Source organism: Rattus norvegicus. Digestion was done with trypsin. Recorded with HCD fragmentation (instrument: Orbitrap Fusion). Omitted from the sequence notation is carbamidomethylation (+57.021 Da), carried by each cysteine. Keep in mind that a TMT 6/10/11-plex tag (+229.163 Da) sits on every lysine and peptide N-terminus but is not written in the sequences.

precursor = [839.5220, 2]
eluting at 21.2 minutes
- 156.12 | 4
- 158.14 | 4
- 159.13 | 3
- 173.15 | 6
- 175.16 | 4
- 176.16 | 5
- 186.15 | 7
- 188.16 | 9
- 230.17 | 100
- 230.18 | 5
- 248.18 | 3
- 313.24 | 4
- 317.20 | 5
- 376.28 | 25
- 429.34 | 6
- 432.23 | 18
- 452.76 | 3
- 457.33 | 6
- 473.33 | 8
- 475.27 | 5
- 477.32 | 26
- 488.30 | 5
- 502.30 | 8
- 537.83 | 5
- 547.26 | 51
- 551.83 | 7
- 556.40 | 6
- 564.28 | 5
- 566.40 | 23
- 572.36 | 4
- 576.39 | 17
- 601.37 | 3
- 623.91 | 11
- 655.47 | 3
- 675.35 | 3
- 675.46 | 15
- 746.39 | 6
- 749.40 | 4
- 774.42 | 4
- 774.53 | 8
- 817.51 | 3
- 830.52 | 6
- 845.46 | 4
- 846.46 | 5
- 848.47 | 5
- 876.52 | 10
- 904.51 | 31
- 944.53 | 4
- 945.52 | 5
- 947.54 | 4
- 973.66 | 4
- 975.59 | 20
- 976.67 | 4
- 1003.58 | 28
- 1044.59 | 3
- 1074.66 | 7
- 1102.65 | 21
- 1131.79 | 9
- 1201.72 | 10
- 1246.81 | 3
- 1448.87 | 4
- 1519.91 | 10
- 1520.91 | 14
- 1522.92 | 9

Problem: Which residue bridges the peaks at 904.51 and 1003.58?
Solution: The interval measures 99.07 and matches valine (V), residue mass 99.07.

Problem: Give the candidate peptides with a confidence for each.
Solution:
1. SDDKVVVTK, very high, 99%

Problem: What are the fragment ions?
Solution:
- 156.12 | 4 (none)
- 158.14 | 4 (none)
- 159.13 | 3 (none)
- 173.15 | 6 (none)
- 175.16 | 4 (none)
- 176.16 | 5 (none)
- 186.15 | 7 (none)
- 188.16 | 9 (none)
- 230.17 | 100 (tag ion)
- 230.18 | 5 (none)
- 248.18 | 3 (none)
- 313.24 | 4 (none)
- 317.20 | 5 (b1)
- 376.28 | 25 (y1)
- 429.34 | 6 (int KV-28)
- 432.23 | 18 (b2)
- 452.76 | 3 (b4(2+))
- 457.33 | 6 (int KV)
- 473.33 | 8 (none)
- 475.27 | 5 (none)
- 477.32 | 26 (y2)
- 488.30 | 5 (none)
- 502.30 | 8 (b5(2+))
- 537.83 | 5 (none)
- 547.26 | 51 (b3)
- 551.83 | 7 (b6(2+))
- 556.40 | 6 (int KVV)
- 564.28 | 5 (none)
- 566.40 | 23 (y6(2+))
- 572.36 | 4 (int DKV)
- 576.39 | 17 (y3)
- 601.37 | 3 (b7(2+))
- 623.91 | 11 (y7(2+))
- 655.47 | 3 (int KVVV)
- 675.35 | 3 (none)
- 675.46 | 15 (y4)
- 746.39 | 6 (none)
- 749.40 | 4 (none)
- 774.42 | 4 (none)
- 774.53 | 8 (y5)
- 817.51 | 3 (none)
- 830.52 | 6 (prec-18(2+))
- 845.46 | 4 (none)
- 846.46 | 5 (none)
- 848.47 | 5 (none)
- 876.52 | 10 (a4)
- 904.51 | 31 (b4)
- 944.53 | 4 (none)
- 945.52 | 5 (none)
- 947.54 | 4 (none)
- 973.66 | 4 (none)
- 975.59 | 20 (a5)
- 976.67 | 4 (none)
- 1003.58 | 28 (b5)
- 1044.59 | 3 (none)
- 1074.66 | 7 (a6)
- 1102.65 | 21 (b6)
- 1131.79 | 9 (y6)
- 1201.72 | 10 (b7)
- 1246.81 | 3 (y7)
- 1448.87 | 4 (none)
- 1519.91 | 10 (none)
- 1520.91 | 14 (none)
- 1522.92 | 9 (none)